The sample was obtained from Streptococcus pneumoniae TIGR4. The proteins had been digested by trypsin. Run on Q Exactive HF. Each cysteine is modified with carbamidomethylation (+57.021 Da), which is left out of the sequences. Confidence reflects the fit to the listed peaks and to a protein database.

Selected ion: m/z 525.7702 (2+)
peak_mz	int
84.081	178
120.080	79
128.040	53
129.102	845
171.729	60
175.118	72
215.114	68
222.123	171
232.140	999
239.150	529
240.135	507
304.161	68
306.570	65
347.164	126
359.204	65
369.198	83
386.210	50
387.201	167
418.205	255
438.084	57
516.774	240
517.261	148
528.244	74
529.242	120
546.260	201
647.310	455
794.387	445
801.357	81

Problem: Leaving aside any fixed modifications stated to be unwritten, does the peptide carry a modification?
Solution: Negative.

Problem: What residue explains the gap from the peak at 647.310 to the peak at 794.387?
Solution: The gap amounts to 147.077; the matching residue is phenylalanine (F) at residue mass 147.068.

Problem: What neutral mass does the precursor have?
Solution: (m/z − 1.00728) × 2 = 1049.526 Da.

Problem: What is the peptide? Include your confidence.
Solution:
  QKFTQADGR (confidence 99%)

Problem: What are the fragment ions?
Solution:
232.14,y2
239.15,b2-H2O
240.14,b2-NH3
647.31,y6
794.39,y7
418.21,y4
516.77,prec-H2O++
546.26,y5
84.08,imm(K-NH3)
387.20,b3-NH3
517.26,prec-NH3++
347.16,y3
529.24,y5-NH3
120.08,imm(F)
528.24,y5-H2O
175.12,y1
215.11,y2-NH3

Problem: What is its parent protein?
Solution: Large ribosomal subunit protein bL31B (rpmE2, P66200), residues 61 to 69.